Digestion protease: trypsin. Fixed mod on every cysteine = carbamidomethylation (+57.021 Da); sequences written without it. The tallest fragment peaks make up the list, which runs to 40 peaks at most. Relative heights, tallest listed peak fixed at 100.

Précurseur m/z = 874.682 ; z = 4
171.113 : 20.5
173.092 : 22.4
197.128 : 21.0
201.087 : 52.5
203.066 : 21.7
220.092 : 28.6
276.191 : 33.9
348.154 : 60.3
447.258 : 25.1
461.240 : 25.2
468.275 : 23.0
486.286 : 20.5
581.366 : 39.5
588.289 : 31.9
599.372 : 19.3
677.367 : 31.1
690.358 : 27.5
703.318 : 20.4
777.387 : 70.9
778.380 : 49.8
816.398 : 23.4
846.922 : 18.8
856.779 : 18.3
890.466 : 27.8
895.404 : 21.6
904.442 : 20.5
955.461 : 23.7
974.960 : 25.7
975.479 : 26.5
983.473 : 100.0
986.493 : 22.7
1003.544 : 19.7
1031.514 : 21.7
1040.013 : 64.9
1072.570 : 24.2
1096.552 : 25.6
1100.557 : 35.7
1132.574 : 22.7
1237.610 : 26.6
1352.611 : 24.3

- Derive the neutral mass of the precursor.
  That works out to 3494.699 Da: (m/z − 1.00728) × 4.

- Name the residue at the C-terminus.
  The residue is arginine (R).

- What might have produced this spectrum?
  AEFLVADASAEEAIIGTDVLQDHNAVLDFEHR
Conf.: 0.99
Other candidates: none in contention

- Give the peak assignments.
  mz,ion
171.113,internal-VA
173.092,a2
201.087,b2
348.154,b3
461.240,b4
588.289,y4
703.318,y5
816.398,y6
846.922,y14++
904.442,b9
974.960,y17-NH3++
975.479,b10
983.473,y17++
986.493,y8
1031.514,y18-NH3++
1040.013,y18++
1096.552,y19++
1100.557,y9
1237.610,y10
1352.611,y11

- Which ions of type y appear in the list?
  y4, y5, y6, y8, y9, y10, y11, y14, y17, y18 and y19.

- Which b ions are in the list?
  b2, b3, b4, b9 and b10.

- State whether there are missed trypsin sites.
  No missed sites.